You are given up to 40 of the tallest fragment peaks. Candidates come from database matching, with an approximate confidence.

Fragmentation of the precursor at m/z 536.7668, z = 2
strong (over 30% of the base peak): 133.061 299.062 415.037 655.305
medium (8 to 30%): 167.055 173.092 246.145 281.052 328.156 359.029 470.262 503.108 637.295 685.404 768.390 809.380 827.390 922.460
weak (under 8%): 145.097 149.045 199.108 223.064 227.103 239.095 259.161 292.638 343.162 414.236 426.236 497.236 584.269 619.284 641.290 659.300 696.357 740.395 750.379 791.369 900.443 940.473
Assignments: 133.061 (y1+), 246.145 (y2+), 414.236 (y4+), 900.443 (y10+), 173.092 (b2+), 659.300 (b8+), 827.390 (b10+), 940.473 (b11+), 497.236 (b6-H2O+), 584.269 (b7-H2O+), 641.290 (b8-H2O+), 809.380 (b10-H2O+), 922.460 (b11-H2O+), 145.097 (a2+), 343.162 (int(PTGS))
Top candidate: ATPTGSSGPAIN
Confidence in the match: highly likely
Mods: none
Theoretical neutral mass: 1071.5197 Da
Precursor mass error: -0.6 ppm
Explained intensity: 34%
From protein: CP12 domain-containing protein (LOC112295962, A9T5W2)
Position in protein: 51-62
Organism: Physcomitrium patens
Order taken from the database: A1-T2, P3-G8, P9-A10

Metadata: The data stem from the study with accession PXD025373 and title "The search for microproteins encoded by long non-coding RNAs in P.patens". The sample was obtained from Physcomitrium patens. Sample conditions: material: gametophore; extract: endogenous peptides. Keep in mind that nobody digested this sample with a protease before measuring it. Run on Q Exactive HF, fragmented with HCD.